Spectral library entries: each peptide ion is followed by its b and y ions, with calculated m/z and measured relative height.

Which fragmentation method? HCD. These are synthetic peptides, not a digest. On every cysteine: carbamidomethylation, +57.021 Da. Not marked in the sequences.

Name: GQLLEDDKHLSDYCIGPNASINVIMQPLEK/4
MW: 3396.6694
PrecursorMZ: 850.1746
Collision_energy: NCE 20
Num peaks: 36
147.113 7 y1
186.087 3 b2
276.155 4 y2
299.171 5 b3
373.199 3 y6++
429.741 6 y7++
479.276 3 y8++
486.292 37 y4
536.297 5 y9++
592.839 4 y10++
614.351 18 y5
676.328 3 b12++
685.986 5 b18+++
709.665 31 b19+++
738.676 9 b20+++
745.391 69 y6
777.421 4 y14++
814.385 10 b22+++
837.875 9 b14++
847.408 71 b23+++
858.475 100 y7
885.102 5 b24+++
894.417 37 b15++
922.928 18 b16++
957.544 18 y8
1028.476 9 b18++
1041.514 3 b28+++
1063.994 15 b19++
1071.587 44 y9
1107.510 35 b20++
1164.052 18 b21++
1184.671 4 y10
1221.074 27 b22++
1270.608 15 b23++
1327.150 5 b24++
1456.699 3 b26++

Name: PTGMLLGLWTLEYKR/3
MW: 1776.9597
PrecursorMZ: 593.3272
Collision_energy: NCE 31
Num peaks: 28
175.119 44 y1
199.108 70 b2
256.129 12 b3
303.214 7 y2
354.706 8 y5++
387.170 16 b4
405.229 23 y6++
466.277 34 y3
498.269 33 y7++
500.254 23 b5
554.811 9 y8++
583.322 23 y9++
595.320 55 y4
613.338 16 b6
639.864 25 y10++
670.359 39 b7
696.406 21 y11++
708.404 62 y5
761.926 6 y12++
783.443 25 b8
790.437 50 y13++
809.452 100 y6
840.961 99 y14++
969.523 9 b9
995.531 54 y7
1108.615 7 y8
1165.636 39 y9
1278.720 13 y10

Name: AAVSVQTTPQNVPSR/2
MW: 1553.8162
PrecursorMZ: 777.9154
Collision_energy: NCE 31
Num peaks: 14
143.081 10 b2
175.119 12 y1
242.150 15 b3
329.182 21 b4
359.204 63 y3
458.272 4 y4
556.309 4 b6
572.315 5 y5
797.426 100 y7
898.474 38 y8
999.522 59 y9
1127.580 66 y10
1226.649 18 y11
1313.681 20 y12

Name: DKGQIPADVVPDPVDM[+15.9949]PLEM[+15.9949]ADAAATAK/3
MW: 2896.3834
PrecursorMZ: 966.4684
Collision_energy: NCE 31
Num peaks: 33
147.113 17 y1
218.150 20 y2
244.129 8 b2
301.151 6 b3
319.198 28 y3
390.235 24 y4
413.209 6 b8++
429.209 19 b4
461.272 16 y5
462.743 4 b9++
532.309 31 y6
542.293 100 b5
602.798 67 y12++
639.346 4 b6
647.336 16 y7
666.843 5 b13++
676.315 11 y13++
710.383 6 b7
718.373 23 y8
825.410 26 b8
831.889 31 y16++
847.409 8 b16++
865.408 33 y9
924.479 46 b9
937.929 25 y18++
987.463 7 y19++
994.451 32 y10
1023.547 94 b10
1107.535 13 y11
1204.588 74 y12
1235.627 26 b12
1351.623 8 y13
1466.650 10 y14

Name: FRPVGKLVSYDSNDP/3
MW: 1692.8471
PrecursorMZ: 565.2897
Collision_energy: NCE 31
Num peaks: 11
116.071 100 y1
231.098 17 y2
304.177 14 b2
500.298 7 b4
557.319 8 b5
574.335 9 b10++
631.848 19 b11++
685.414 13 b6
732.386 15 b13++
789.899 43 b14++
897.567 10 b8

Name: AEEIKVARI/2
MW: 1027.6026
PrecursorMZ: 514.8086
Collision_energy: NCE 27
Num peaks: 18
132.102 1 y1
201.087 64 b2
288.203 5 y2
293.705 6 y5++
330.130 87 b3
350.247 18 y6++
359.240 24 y3
414.769 50 y7++
443.214 16 b4
449.261 25 b8++
479.290 32 y8++
571.309 2 b5
586.404 100 y5
670.377 8 b6
699.488 41 y6
741.414 2 b7
828.530 32 y7
957.573 1 y8

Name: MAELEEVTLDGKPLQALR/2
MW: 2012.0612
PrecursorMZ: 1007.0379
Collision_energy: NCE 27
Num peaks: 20
175.119 17 y1
332.127 28 b3
445.212 15 b4
574.254 21 b5
697.436 89 y6
703.297 41 b6
720.414 23 y13++
802.365 40 b7
841.478 26 y15++
882.552 94 y8
903.413 20 b8
941.518 23 y17++
997.579 63 y9
1016.497 15 b9
1110.663 30 y10
1131.524 17 b10
1211.711 100 y11
1310.779 27 y12
1439.822 27 y13
1568.864 24 y14

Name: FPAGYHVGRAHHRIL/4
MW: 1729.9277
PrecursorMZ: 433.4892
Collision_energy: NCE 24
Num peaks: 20
132.102 1 y1
245.128 2 b2
269.677 1 y4++
316.166 1 b3
337.158 1 b6++
399.236 4 y10+++
453.590 1 y11+++
472.597 6 y12+++
480.286 5 y8++
496.276 37 y13+++
528.627 100 y14+++
529.820 9 y9++
536.250 1 b5
538.346 1 y4
597.302 1 b11++
598.350 5 y10++
673.309 1 b6
679.881 1 y11++
708.392 6 y12++
743.911 5 y13++

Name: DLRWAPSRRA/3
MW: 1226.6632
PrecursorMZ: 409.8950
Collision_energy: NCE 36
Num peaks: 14
229.118 9 b2
246.156 14 y2
286.153 6 b4++
293.675 20 y5++
329.193 28 y6++
385.219 60 b3
422.233 100 y7++
489.289 7 y4
491.764 64 b8++
571.299 22 b4
586.342 8 y5
642.336 26 b5
657.379 9 y6
826.421 8 b7

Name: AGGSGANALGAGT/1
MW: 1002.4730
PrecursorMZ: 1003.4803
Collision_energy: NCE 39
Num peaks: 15
120.066 4 y1
129.066 27 b2
177.087 12 y2
186.087 100 b3
248.124 2 y3
273.119 33 b4
305.146 4 y4
330.141 67 b5
401.178 64 b6
418.230 4 y5
489.267 1 y6
515.221 35 b7
586.258 29 b8
699.342 1 b9
756.363 1 b10

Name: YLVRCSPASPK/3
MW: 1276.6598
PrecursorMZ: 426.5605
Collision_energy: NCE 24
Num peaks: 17
147.113 2 y1
244.166 8 y2
250.147 2 y5++
266.666 1 b4++
277.155 10 b2
331.198 3 y3
346.681 1 b5++
390.197 2 b6++
402.235 3 y4
451.729 7 y8++
474.242 1 b8++
499.287 13 y5
501.263 100 y9++
557.805 56 y10++
586.320 1 y6
692.355 1 b5
779.387 3 b6

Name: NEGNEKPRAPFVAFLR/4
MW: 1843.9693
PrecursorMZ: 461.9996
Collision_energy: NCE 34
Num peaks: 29
175.119 23 y1
218.139 4 y3++
244.093 8 b2
253.658 3 y4++
288.203 26 y2
301.114 3 b3
415.157 1 b4
425.253 1 y7++
434.600 1 y11+++
435.271 63 y3
463.228 1 b8++
498.746 2 b9++
506.309 100 y4
515.628 1 y13+++
534.635 10 y14+++
538.822 1 y9++
544.200 1 b5
547.273 2 b10++
577.649 3 y15+++
587.348 40 y10++
605.377 16 y5
620.807 12 b11++
651.396 10 y11++
670.341 2 b12++
715.917 5 y12++
752.445 3 y6
772.938 2 y13++
801.449 1 y14++
849.498 2 y7